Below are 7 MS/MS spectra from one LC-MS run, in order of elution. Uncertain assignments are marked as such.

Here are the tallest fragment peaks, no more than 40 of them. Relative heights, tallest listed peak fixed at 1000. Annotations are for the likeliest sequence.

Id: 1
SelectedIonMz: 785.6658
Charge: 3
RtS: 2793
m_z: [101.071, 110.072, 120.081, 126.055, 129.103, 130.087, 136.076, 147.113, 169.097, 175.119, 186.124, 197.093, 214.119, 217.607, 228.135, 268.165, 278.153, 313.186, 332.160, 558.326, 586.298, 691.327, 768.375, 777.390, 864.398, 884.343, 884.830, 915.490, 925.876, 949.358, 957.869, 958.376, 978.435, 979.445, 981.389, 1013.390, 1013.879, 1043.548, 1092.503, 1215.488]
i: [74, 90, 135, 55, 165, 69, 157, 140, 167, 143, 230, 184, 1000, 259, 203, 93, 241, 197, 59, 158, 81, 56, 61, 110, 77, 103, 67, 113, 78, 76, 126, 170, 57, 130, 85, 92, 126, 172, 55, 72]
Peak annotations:
mz,ion
214.12,b2
278.15,y2
186.12,a2
228.14,internal VQ
313.19,b3
197.09,y3 2+
958.38,y16 2+ isotope
129.10,y1-H2O
147.11,y1
120.08,Imm-F
957.87,y16 2+
884.34,y15 2+
1013.39,y17-NH3 2+
110.07,Imm-H
925.88,y16-CH4SO 2+
949.36,y16-NH3 2+
101.07,Imm-Q
1215.49,y10
130.09,y1-NH3
Proposed peptide: VNVQFNN[Deamidated]GEHGFNNQDM[Oxidation]DMK (0.65); else VNVQFN[Deamidated]NGEHGFNNQDM[Oxidation]DMK (0.10)

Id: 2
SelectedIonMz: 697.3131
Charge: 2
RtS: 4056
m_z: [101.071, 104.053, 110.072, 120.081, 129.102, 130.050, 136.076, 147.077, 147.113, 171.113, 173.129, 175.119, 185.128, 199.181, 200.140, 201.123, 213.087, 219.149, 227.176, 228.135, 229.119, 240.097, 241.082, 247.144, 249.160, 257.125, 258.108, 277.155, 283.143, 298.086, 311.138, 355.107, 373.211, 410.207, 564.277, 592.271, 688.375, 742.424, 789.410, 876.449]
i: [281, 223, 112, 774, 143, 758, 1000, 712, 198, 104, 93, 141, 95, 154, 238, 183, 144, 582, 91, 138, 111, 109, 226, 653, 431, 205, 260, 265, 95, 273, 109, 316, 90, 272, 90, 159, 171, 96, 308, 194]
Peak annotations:
mz,ion
136.08,Imm-Y
355.11,b4
789.41,y7
298.09,b3
104.05,Imm-M
147.11,y1
876.45,y8
688.38,y6
129.10,y1-H2O
Proposed peptide: C[Pyro-carbamidomethyl]GPGYSTPLEAMK (0.70)

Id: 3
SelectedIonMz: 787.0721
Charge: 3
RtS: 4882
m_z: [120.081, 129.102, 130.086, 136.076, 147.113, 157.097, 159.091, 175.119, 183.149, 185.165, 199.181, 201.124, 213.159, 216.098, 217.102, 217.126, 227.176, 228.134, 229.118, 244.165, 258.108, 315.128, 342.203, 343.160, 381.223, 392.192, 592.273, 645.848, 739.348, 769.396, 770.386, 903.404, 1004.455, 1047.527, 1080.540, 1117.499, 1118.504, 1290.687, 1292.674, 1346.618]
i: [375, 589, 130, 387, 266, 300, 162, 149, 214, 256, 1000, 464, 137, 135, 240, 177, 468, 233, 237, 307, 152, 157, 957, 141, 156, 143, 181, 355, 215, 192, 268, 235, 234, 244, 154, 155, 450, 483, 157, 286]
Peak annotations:
mz,ion
129.10,a2
1290.69,y12
120.08,Imm-F
645.85,y12 2+
244.17,y2
157.10,b2
147.11,y1
315.13,internal EGQ
381.22,y3
1080.54,y10
130.09,y1-NH3
Proposed peptide: GVEEGQEQVIPIN[Ammonia-loss]AGDLFVHPK (0.35)

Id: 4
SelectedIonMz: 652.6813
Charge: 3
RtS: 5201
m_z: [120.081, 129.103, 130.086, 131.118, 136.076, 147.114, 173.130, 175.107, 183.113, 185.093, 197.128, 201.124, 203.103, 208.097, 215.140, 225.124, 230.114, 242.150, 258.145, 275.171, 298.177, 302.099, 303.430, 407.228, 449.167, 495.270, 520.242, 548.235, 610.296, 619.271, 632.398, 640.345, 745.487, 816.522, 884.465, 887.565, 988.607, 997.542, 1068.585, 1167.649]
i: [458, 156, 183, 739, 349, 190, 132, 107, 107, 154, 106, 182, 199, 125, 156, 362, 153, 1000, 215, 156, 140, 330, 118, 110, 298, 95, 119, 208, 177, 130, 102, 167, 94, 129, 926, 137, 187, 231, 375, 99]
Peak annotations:
mz,ion
242.15,b2
884.47,y7
120.08,Imm-F
1068.59,y9
225.12,b2-NH3
302.10,internal N[Deamidated]GE
449.17,internal N[Deamidated]GEF
997.54,y8
258.15,y2-NH3
147.11,y1
130.09,y1-NH3
610.30,internal PFHLD
640.35,y5
275.17,y2
129.10,y1-H2O
1167.65,y10
495.27,internal LPFH
Proposed peptide: LQVN[Deamidated]GEFVALPFHLDQK (0.90)
Bond coverage: 8 of 16

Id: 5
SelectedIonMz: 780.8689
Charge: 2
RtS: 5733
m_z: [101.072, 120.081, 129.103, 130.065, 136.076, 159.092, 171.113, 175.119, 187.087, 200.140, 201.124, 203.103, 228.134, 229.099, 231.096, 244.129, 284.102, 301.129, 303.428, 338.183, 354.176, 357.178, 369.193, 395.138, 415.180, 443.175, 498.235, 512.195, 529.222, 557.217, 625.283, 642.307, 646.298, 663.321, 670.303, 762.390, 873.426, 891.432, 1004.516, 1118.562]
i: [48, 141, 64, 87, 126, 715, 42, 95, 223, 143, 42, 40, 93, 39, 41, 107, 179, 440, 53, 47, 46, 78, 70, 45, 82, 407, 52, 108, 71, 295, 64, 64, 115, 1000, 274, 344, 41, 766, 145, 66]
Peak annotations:
mz,ion
663.32,y5
891.43,y7
159.09,Imm-W
301.13,internal WN
443.18,b3
762.39,y6
557.22,b4
670.30,b5
1004.52,y8
200.14,internal NI-CO
136.08,Imm-Y
646.30,y5-NH3
175.12,y1
228.13,internal NI
415.18,a3
357.18,internal NIE
529.22,a4
1118.56,y9
642.31,a5
338.18,y2
873.43,y7-H2O
229.10,a2
Proposed peptide: C[Pyro-carbamidomethyl]LWNIEVPNNYR (0.70)

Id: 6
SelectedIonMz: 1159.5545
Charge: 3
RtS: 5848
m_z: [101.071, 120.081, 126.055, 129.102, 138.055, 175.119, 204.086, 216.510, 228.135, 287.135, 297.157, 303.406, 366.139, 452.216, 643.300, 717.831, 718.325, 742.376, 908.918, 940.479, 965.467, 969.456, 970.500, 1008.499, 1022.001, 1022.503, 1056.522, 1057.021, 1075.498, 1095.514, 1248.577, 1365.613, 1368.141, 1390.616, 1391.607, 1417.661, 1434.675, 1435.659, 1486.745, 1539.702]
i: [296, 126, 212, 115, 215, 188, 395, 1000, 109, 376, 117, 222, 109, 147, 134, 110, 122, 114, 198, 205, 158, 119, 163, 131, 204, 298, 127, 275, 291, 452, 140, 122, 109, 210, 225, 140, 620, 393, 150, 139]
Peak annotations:
mz,ion
1434.68,y13
1095.51,y9
287.14,b3
101.07,Imm-Q
1075.50,y20 2+
175.12,y1
1417.66,y26 2+
643.30,b7
742.38,b8
717.83,y13 2+
1368.14,y25 2+
Proposed peptide: SAQLGDAVQLAC[Carbamidomethyl]LPPAGEILPNGAPC[Carbamidomethyl]YISGWGR and a calcium ion in place of two protons (+37.947 Da), position not fixed by the fragments (0.40)

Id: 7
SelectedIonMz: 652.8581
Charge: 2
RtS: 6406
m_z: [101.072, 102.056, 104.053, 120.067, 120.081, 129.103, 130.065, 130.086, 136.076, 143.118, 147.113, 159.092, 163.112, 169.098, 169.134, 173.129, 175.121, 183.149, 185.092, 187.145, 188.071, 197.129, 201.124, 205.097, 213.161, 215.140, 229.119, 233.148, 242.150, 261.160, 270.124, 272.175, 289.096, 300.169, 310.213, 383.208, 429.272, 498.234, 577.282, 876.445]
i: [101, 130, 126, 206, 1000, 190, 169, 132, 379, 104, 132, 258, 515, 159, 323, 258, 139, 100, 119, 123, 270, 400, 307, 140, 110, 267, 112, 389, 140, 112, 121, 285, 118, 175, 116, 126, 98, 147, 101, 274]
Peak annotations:
mz,ion
120.08,Imm-F
233.15,y2
272.18,a2
876.45,b7
215.14,y2-H2O
159.09,Imm-W
120.07,y1
300.17,b2
102.06,y1-H2O
104.05,Imm-M
310.21,internal PVI
101.07,Imm-Q
429.27,y4
Proposed peptide: WILQMGFPVIT (0.65)

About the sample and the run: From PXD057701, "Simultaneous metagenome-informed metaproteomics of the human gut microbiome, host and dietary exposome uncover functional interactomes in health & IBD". Species listed for the study: Homo sapiens and Mus musculus. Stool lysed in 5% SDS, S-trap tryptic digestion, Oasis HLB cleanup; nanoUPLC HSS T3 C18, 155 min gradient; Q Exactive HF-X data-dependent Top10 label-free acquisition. The digestion used trypsin. Fragmentation = HCD.